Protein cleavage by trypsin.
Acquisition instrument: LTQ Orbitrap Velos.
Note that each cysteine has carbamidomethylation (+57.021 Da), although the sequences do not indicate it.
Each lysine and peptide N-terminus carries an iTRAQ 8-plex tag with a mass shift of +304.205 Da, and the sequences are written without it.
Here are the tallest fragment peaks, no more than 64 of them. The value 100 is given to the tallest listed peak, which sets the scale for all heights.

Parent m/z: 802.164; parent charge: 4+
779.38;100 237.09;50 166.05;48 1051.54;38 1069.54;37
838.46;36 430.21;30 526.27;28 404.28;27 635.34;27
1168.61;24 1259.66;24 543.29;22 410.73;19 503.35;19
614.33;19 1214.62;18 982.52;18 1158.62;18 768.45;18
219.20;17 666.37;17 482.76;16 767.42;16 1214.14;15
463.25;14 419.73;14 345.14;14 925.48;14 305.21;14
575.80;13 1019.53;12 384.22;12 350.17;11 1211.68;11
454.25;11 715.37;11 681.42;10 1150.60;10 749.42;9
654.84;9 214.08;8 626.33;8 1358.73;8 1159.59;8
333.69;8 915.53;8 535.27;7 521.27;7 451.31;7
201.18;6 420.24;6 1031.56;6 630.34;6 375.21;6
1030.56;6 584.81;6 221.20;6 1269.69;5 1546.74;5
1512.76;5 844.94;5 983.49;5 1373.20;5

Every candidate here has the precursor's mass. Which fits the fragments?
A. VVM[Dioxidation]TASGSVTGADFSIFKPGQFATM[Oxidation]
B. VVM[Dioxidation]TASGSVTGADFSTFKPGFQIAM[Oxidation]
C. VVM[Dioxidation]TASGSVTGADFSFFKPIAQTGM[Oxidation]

B - VVM[Dioxidation]TASGSVTGADFSTFKPGFQIAM[Oxidation]. Match counts for b and y ions: 13 for A, 19 for B and 13 for C.

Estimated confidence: 90%
Assignments:
- y7, 779.38
- y2, 237.09
- y1, 166.05
- b8-H2O, 1051.54
- b8, 1069.54
- b5, 838.46
- PGFQ internal, 430.21
- b1, 404.28
- b9, 1168.61
- PGFQI internal, 543.29
- b2, 503.35
- PGFQIA internal, 614.33
- b7, 982.52
- STFK internal, 768.45
- b3, 666.37
- b4, 767.42
- b18++, 1214.14
- TGAD internal, 345.14
- b6, 925.48
- whole tag, 305.21
- y16++, 1019.53
- y3, 350.17
- y8, 1211.68
- TFK internal, 681.42
- b9-H2O, 1150.60
- b4-H2O, 749.42
- y9, 1358.73
- b10, 1269.69
- b13, 1512.76